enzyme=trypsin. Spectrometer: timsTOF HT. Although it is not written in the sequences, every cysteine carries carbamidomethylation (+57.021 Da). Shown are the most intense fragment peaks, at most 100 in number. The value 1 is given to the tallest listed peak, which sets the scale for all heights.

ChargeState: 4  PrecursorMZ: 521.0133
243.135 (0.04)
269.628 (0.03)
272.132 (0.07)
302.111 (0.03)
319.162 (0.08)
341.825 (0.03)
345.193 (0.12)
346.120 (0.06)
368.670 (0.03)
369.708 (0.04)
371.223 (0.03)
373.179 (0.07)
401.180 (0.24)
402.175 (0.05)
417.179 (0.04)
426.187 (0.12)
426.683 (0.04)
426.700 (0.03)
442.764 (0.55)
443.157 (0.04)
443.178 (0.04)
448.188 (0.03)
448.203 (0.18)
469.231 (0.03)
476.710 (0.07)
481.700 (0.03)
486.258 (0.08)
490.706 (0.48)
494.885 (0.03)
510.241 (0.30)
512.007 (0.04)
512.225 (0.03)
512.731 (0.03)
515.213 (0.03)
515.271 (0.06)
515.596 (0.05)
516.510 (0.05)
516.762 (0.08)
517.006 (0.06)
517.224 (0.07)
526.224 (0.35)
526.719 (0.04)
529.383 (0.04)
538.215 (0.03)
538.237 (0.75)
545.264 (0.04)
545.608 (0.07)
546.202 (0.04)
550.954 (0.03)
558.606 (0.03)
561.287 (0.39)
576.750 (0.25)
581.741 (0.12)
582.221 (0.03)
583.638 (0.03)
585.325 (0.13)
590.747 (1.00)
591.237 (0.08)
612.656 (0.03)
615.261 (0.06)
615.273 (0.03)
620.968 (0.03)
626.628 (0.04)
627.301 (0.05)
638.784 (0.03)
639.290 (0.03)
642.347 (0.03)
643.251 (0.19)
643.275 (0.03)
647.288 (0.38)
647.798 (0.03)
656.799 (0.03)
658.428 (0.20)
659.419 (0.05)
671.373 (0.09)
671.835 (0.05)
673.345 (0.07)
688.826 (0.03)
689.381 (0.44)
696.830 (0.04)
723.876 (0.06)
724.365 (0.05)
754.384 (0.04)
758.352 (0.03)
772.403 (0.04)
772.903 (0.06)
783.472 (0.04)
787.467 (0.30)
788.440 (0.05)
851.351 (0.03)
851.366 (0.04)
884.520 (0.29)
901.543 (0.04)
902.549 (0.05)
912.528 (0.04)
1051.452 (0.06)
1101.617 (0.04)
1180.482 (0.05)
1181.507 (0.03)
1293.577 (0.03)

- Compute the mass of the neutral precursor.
  Take the m/z, subtract 1.00728, multiply what remains by 4, and you get 2080.024 Da.

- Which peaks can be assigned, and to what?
  319.162 (y3), 448.203 (y4), 561.287 (y5), 689.381 (y6), 345.193 (y6^2+), 788.440 (y7), 901.543 (y8), 1101.617 (y10), 673.345 (y12^2+), 723.876 (y13^2+), 772.403 (y14^2+), 515.271 (y14^3+), 272.132 (b2), 401.180 (b3), 538.237 (b4), 368.670 (b6^2+), 851.366 (b7), 426.187 (b7^2+), 490.706 (b8^2+), 1051.452 (b9), 526.224 (b9^2+), 1180.482 (b10), 590.747 (b10^2+), 1293.577 (b11), 647.288 (b11^2+), 696.830 (b12^2+), 626.628 (b16^3+), 671.373 (y6-H2O), 884.520 (y8-NH3), 442.764 (y8-NH3^2+), 417.179 (b7-H2O^2+), 481.700 (b8-H2O^2+), 517.224 (b9-H2O^2+), 581.741 (b10-H2O^2+), 638.784 (b11-NH3^2+), 373.179 (a3), 510.241 (a4), 516.510 (parent-H2O^4+), 516.762 (parent-NH3^4+), 243.135 (int(EL)), 443.178 (int(PTDE)), 486.258 (int(KLED)), 639.290 (b11-NH3^2+ iso1), 772.903 (y14^2+ iso1)

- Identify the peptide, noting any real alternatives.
  RDEHPTDEAELVKLEDGK
Conf.: secure

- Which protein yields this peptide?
  MobA-like NTP transferase domain-containing protein (NEF87_004220, A0ABY6HWM5), residues 199 to 216.